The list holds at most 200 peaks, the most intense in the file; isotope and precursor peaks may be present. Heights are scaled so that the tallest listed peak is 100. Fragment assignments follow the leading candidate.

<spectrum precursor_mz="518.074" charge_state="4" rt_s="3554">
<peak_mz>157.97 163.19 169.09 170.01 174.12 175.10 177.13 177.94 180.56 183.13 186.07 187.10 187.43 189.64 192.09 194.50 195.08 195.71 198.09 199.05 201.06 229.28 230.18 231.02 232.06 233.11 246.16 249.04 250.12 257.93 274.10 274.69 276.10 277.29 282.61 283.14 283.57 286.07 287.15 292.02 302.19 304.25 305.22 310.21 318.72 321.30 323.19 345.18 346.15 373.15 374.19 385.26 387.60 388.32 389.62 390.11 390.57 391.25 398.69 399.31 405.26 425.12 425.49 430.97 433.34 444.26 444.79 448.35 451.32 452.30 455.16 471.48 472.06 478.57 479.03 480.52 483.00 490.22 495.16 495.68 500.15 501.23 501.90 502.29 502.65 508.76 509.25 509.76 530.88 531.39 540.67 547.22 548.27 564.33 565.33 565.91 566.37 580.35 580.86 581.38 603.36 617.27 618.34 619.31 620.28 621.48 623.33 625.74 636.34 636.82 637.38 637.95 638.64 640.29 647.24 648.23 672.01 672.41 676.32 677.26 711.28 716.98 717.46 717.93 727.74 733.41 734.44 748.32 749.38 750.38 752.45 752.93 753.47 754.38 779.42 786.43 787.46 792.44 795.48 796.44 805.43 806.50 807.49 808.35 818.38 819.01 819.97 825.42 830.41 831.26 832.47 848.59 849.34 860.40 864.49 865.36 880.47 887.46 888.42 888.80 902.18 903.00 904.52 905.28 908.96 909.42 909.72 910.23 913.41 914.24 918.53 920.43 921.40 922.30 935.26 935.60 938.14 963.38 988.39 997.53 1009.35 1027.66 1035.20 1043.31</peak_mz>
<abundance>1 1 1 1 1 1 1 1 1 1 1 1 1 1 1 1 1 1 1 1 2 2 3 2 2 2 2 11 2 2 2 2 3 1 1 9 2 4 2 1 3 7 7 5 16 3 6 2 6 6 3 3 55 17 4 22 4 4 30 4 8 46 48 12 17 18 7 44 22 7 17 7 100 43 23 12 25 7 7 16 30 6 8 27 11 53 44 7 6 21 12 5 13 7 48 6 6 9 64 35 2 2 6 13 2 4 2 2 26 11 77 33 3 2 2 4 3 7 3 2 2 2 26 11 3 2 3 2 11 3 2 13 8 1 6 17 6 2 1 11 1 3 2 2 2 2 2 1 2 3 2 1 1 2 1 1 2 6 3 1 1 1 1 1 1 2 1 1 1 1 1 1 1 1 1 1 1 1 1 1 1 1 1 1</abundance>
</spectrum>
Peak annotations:
y1 +K[+304.2071]: 451.32
y2 +N: 565.33
y2 2+: 283.14
y3 +A: 636.34
y3 2+: 318.72
y4 +C[+57.0215]: 796.44
y4 2+: 398.69
y5 2+ +L: 455.16
b5 2+: 531.39
b6 2+ +V: 580.86
b7 2+ +L: 637.38
b8 2+ +C[+57.0215]: 717.46
b9 2+ +A: 752.93
y2-NH3: 548.27
y3-NH3: 619.31
a2: 405.26
y1 13C: 452.30
y3-NH3 13C: 620.28
Interpretation: [+304.2071]-AGK[+304.2071]PVVLC[+57.0215]ANK[+304.2071] 0.99
Modified residues: a TMTpro tag on the N-terminus, a TMTpro tag on K3, carbamidomethylation on C8 and a TMTpro tag on K11; Formula: C74[13C]21H164N18[15N]6O23S; Calculated monoisotopic mass: 2068.2649 Da; Intensity explained: 27%; Bonds covered: 6 of 10; Protein: GTPase Der (der, A0A291Q5A9); Species: Streptomyces formicae

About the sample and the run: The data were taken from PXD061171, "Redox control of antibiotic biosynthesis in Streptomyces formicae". Material from Streptomyces formicae was analysed. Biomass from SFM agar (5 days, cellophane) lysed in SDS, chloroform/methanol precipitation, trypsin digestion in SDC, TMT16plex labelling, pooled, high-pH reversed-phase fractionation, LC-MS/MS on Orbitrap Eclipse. Sample details: material: whole-cell biomass; medium: SFM agar; time: 5 days growth. The digesting enzyme was trypsin. Spectra were acquired by CID fragmentation; the instrument was Orbitrap Eclipse. Fragment m/z values are accurate only to about 0.5.